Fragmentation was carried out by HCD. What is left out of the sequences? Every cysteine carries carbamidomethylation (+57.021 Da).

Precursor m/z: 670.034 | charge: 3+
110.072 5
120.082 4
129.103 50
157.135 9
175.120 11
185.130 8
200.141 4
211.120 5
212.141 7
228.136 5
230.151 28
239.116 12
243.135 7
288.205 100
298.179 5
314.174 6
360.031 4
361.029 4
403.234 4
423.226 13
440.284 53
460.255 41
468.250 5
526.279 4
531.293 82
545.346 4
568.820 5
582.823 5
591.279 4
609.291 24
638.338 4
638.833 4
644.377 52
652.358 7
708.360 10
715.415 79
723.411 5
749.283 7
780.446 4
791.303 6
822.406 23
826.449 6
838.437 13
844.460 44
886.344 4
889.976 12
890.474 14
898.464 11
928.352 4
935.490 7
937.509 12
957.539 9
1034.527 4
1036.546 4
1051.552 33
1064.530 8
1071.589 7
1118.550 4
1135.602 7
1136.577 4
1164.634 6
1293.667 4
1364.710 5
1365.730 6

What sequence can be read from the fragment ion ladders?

At charge 3+, a precursor m/z of 670.034 gives a neutral mass of 2007.080 Da.

y ions: C-terminus first, starting mass water plus a proton (19.018):
y1 175.120: +156.102 = R
y2 288.205: +113.085 = L/I
y3 403.234: +115.029 = D
y4 460.255: +57.021 = G
y5 531.293: +71.038 = A
y6 644.377: +113.084 = L/I
y7 715.415: +71.038 = A
y8 844.460: +129.045 = E
y9 957.539: +113.079 = L/I
y10 1071.589: +114.050 = N
Between the last y ion and the whole peptide (MH+): 936.50 = an unresolved gap

The b ions, taken from the N-terminus, build up from a proton (1.007):
b2 230.151: +229.144 = a mass that would fit K + T
b(n) 723.411: +493.260 = an unresolved gap
b(n) 838.437: +115.026 = D
b(n) 937.509: +99.072 = V
b(n) 1051.552: +114.043 = N
b(n) 1164.634: +113.082 = L/I
b(n) 1293.667: +129.033 = E
b(n) 1364.710: +71.043 = A

From these steps alone: [gap 229.144][gap 493.260]DVNLEALAGDLR. Each L may be isoleucine.

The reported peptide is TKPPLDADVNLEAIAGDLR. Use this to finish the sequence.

TK weighs 229.143, for the gap of 229.144.
PPLDA weighs 493.254, for the gap of 493.260.
Peptide mass: 2007.064 Da (calculated).

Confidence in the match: 98%
Peak identities: 288.205 -> y2, 531.293 -> y5, 715.415 -> y7, 644.377 -> y6, 844.460 -> y8, 460.255 -> y4, 1051.552 -> b10, 230.151 -> b2, 609.291 -> internal PPLDAD, 890.474 -> y17++ isotope, 423.226 -> internal PPLD, 838.437 -> b8, 937.509 -> b9, 889.976 -> y17++, 175.120 -> y1, 957.539 -> y9, 157.135 -> internal AI-CO, 185.130 -> internal AI, 243.135 -> internal LE, 212.141 -> b2-H2O, 1071.589 -> y10, 1164.634 -> b11, 826.449 -> y8-H2O, 314.174 -> internal LEA, 582.823 -> b11++, 228.136 -> internal NL, 1364.710 -> b13, 723.411 -> b7, 1034.527 -> b10-NH3, 526.279 -> b10++, 200.141 -> internal NL-CO, 638.833 -> b12-NH3++, 403.234 -> y3, 638.338 -> b12-H2O++, 1293.667 -> b12